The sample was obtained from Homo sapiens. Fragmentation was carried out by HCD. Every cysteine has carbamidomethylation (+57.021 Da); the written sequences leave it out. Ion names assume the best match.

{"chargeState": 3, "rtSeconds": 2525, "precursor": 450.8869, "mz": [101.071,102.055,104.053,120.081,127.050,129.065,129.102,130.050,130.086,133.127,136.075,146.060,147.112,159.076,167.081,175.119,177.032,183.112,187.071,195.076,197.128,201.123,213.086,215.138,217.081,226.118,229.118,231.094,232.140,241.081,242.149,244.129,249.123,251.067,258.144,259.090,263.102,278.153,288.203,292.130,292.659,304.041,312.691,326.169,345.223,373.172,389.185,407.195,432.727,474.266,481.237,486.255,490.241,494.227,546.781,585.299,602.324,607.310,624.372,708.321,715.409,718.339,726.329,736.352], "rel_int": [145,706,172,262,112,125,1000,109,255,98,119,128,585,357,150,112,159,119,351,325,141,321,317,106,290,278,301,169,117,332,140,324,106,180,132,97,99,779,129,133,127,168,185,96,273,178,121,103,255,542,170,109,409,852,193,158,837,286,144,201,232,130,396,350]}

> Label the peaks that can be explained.
147.112 = y1 +K, 278.153 = y2 +M, 407.195 = y3 +E, 494.227 = y4 +S, 607.310 = y5 +I, 736.352 = y6 +E, 432.727 = y7++ +K, 490.241 = y8++ +D, 546.781 = y9++ +I, 259.090 = b2 +EE, 129.102 = y1-H2O, 130.086 = y1-NH3, 389.185 = y3-H2O, 718.339 = y6-H2O, 481.237 = y8-H2O++, 241.081 = b2-H2O, 726.329 = b6-H2O, 102.055 = a1, 231.094 = a2, 373.172 = internal-DKE, 486.255 = internal-EIDK, 104.053 = immonium M

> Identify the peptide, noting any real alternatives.
EEIDKEISEMK
Confidence in the match: 99%

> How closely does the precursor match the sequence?
Against the calculated m/z of 450.8868, the error is +0.3 ppm.